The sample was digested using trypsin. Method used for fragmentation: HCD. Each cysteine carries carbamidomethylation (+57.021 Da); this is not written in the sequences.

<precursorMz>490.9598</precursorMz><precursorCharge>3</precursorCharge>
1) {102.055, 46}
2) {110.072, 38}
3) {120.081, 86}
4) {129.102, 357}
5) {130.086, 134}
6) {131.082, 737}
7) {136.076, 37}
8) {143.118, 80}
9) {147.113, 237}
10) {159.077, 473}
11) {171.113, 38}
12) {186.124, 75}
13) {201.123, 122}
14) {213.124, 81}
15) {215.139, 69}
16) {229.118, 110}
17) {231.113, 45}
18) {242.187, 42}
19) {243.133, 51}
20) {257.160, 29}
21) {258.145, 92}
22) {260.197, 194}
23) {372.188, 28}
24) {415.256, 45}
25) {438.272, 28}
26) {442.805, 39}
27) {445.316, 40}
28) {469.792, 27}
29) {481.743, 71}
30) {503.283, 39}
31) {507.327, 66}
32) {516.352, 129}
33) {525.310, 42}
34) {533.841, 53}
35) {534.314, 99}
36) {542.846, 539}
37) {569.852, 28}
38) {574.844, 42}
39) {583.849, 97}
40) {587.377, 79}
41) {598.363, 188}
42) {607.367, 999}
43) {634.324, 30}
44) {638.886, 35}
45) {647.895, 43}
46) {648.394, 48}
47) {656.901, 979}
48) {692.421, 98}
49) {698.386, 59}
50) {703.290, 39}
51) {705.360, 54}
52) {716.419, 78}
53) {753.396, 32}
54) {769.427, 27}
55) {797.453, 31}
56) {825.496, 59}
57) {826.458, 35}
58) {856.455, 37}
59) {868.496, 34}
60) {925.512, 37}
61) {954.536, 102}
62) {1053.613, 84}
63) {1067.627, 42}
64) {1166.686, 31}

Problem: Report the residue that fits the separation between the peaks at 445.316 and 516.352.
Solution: The step is 71.036; alanine (A) has residue mass 71.037 and matches it.

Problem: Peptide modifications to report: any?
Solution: No.

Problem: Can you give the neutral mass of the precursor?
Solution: 1469.858 Da, from (m/z − 1.00728) × 3.

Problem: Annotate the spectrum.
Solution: 147.113: y1 +K, 260.197: y2 +L, 445.316: y4 +GK, 516.352: y5 +A, 442.805: y8²⁺ +RLV, 507.327: y9²⁺ +E, 542.846: y10²⁺ +A, 607.367: y11²⁺ +E, 656.901: y12²⁺ +V, 438.272: y12³⁺, 692.421: y13²⁺ +A, 159.077: b2 +SA, 258.145: b3 +V, 372.188: b7²⁺, 856.455: b8 +L, 129.102: y1-H2O, 130.086: y1-NH3, 242.187: y2-H2O, 533.841: y10-H2O²⁺, 598.363: y11-H2O²⁺, 647.895: y12-H2O²⁺, 648.394: y12-NH3²⁺, 131.082: a2, 143.118: internal AV-CO, 171.113: internal AV, 186.124: internal GK, 201.123: internal VE-CO, 229.118: internal VE, 257.160: internal AGK, 102.055: imm E

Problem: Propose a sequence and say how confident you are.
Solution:
1) SAVEAERLVAGKLK: 99%